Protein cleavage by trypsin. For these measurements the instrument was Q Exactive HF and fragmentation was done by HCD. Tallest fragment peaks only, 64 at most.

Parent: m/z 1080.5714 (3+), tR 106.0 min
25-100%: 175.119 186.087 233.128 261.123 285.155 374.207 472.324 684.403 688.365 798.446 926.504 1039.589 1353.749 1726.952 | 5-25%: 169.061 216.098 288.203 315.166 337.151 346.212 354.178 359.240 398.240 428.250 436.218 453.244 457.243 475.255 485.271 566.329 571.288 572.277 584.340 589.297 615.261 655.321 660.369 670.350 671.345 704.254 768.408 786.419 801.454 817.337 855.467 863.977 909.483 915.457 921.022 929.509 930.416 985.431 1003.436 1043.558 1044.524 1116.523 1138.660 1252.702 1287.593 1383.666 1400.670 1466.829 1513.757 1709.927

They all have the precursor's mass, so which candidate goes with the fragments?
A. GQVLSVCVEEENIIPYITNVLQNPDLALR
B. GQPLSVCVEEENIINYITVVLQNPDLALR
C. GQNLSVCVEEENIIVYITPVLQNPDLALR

GQVLSVCVEEENIIPYITNVLQNPDLALR, labeled A. Totals of matched b and y ions: 24 for A, 10 for B and 10 for C.

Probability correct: 99%
Ion assignments:
- y1, 175.12
- y2, 288.20
- y3, 359.24
- y4, 472.32
- y6, 684.40
- y7, 798.45
- y8, 926.50
- y9, 1039.59
- y10, 1138.66
- y11, 1252.70
- y12, 1353.75
- y13, 1466.83
- y15, 1726.95
- y15++, 863.98
- b2, 186.09
- b3, 285.16
- b4, 398.24
- b5, 485.27
- b6, 584.34
- b8, 786.42
- b9, 915.46
- b12, 1287.59
- b13, 1400.67
- b14, 1513.76
- y8-NH3, 909.48
- y15-NH3, 1709.93
- y15-NH3++, 855.47
- b2-NH3, 169.06
- b6-H2O, 566.33
- b8-H2O, 768.41
- internal TN, 216.10
- internal PY-CO, 233.13
- internal PY, 261.12
- internal TNV, 315.17
- internal IPY, 374.21
- internal QVLS, 428.25
- internal LQNP, 453.24
- internal PYIT, 475.26
- internal PYITN, 589.30
- internal PYITNV, 688.37